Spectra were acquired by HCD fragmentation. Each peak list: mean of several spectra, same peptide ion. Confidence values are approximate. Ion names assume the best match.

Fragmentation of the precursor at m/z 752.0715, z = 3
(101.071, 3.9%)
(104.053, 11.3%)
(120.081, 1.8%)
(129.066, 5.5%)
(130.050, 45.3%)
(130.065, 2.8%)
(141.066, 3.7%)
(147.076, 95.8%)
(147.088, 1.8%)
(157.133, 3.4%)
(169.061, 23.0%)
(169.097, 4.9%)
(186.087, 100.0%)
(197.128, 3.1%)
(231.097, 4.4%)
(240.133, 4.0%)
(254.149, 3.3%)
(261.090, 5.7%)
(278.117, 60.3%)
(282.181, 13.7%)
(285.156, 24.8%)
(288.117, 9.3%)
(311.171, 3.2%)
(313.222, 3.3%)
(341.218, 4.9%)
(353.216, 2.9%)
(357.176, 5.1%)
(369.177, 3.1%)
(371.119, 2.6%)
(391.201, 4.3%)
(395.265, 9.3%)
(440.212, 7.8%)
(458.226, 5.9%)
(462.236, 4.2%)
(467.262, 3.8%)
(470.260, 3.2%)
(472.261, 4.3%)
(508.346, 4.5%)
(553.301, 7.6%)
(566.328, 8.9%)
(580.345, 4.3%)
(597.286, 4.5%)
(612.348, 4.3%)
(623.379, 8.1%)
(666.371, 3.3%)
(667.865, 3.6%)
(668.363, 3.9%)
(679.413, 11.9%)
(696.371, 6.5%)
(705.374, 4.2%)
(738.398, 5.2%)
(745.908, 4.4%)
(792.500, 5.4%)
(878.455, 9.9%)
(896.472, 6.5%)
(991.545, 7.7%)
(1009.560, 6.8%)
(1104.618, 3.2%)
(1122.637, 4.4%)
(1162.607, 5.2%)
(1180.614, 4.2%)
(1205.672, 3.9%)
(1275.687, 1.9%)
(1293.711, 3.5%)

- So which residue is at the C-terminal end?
  Glutamine [Q].

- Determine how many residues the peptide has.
  The peptide is 22 residues long.

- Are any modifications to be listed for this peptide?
  No, there is none to report.

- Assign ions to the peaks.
  y1 (147.08); y2 (278.12); y3 (391.20); y4 (462.24); b2 (186.09); b3 (285.16); b6 (566.33); b7 (679.41); b8 (792.50); b12 (1180.61); b13 (1293.71); y1-H2O (129.07); y1-NH3 (130.05); y2-NH3 (261.09); b2-NH3 (169.06); b12-H2O (1162.61); b13-H2O (1275.69); internal PA (169.10); internal VP (197.13); internal TE (231.10); internal PAL (282.18); internal TEG (288.12); internal GVAI (341.22); internal EGVA (357.18); internal PALL (395.27); internal PALLL (508.35); internal PALLLD (623.38); imm(Q) (101.07); imm(M) (104.05)

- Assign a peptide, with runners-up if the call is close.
  GQVPALLLDDGTLLTEGVAIMQ
Assignment confidence: confident, 99%
Other contenders: none close

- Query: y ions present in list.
  y1, y2, y3 and y4.

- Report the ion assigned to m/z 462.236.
  At m/z 462.236: y4, corresponding to the last 4 residues (AIMQ), charge 1+.

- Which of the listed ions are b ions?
  b2, b3, b6, b7, b8, b12 and b13.

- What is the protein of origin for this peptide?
  Glutathione S-transferase GstA (gstA, P0A9D2), residues 50 to 71.